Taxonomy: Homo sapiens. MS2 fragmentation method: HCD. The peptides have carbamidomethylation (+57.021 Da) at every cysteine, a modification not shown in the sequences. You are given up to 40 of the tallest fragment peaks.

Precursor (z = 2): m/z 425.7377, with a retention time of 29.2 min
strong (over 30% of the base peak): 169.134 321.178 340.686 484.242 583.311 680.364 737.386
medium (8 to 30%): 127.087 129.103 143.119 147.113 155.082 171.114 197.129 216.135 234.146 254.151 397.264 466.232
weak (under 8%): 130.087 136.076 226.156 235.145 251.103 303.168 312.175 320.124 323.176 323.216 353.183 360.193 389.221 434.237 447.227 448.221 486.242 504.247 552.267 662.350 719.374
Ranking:
  IGPVYSSK	almost certain
PTMs: none
Molecular formula: C39H63N9O12
Monoisotopic mass: 849.4596 Da
Matched intensity: 90%
Annotation: 147.113 = y1; 234.146 = y2; 321.178 = y3; 484.242 = y4; 583.311 = y5; 680.364 = y6; 340.686 = y6^2; 737.386 = y7; 171.114 = b2; 129.103 = y1-18; 130.087 = y1-17; 216.135 = y2-18; 303.168 = y3-18; 466.232 = y4-18; 662.350 = y6-18; 719.374 = y7-18; 360.193 = y7-18^2; 143.119 = a2; 127.087 = int. GP-28; 155.082 = int. GP; 169.134 = int. PV-28; 197.129 = int. PV; 251.103 = int. YS; 254.151 = int. GPV; 447.227 = int. PVYS; 136.076 = immonium Y